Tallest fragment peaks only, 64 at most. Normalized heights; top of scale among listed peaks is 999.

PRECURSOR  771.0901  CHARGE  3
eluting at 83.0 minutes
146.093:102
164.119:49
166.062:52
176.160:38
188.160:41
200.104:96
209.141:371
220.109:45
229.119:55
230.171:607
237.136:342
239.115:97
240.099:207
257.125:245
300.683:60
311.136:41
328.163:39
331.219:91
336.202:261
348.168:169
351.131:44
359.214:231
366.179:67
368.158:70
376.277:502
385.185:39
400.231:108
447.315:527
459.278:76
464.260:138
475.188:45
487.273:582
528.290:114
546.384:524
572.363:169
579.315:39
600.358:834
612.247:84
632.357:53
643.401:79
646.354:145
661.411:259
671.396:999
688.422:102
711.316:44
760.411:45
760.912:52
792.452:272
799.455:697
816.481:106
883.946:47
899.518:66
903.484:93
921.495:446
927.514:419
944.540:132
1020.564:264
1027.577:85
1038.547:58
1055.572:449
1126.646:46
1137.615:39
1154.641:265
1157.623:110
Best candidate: (+229.16)-EQLAQQQVHVEMDVAK(+229.16) (99%)
Formula: C94[13C]8H169N25[15N]2O31S
Calculated monoisotopic mass: 2310.2408 Da
Mass error: +3.3 ppm
Bond coverage: 15 of 15
Protein: Glial fibrillary acidic protein (Gfap, P03995)
Protein positions: 210-225
Species: Mus musculus
Residues whose order the peaks leave open: none
Peak identities:
* 200.104 = internal AQ
* 209.141 = internal VH-CO
* 229.119 = internal VE
* 230.171 = tag ion
* 237.136 = internal VH
* 257.125 = internal QQ
* 328.163 = internal AQQ
* 331.219 = a1
* 336.202 = internal VHV
* 348.168 = internal HVE-H2O
* 359.214 = b1
* 366.179 = internal HVE
* 376.277 = y1
* 385.185 = internal QQQ
* 447.315 = y2
* 459.278 = a2
* 464.260 = internal QVHV
* 475.188 = internal VEMD
* 487.273 = b2
* 546.384 = y3
* 572.363 = a3
* 579.315 = y8 2+
* 600.358 = b3
* 643.401 = y4-H2O
* 646.354 = b9 2+
* 661.411 = y4
* 671.396 = b4
* 760.411 = b11 2+
* 760.912 = b11 2+ M+1
* 792.452 = y5
* 799.455 = b5
* 899.518 = a6
* 903.484 = y6-H2O
* 921.495 = y6
* 927.514 = b6
* 1020.564 = y7
* 1027.577 = a7
* 1038.547 = b7-NH3
* 1055.572 = b7
* 1126.646 = a8
* 1137.615 = b8-NH3
* 1154.641 = b8
* 1157.623 = y8

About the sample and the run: The sample material stems from Mus musculus. Sample details: material: spinal cord, Triton X-100 insoluble fraction; extract: 0.5% Triton X-100 insoluble fraction. Proteolytic enzyme: trypsin. Acquisition was done on Orbitrap Fusion Lumos.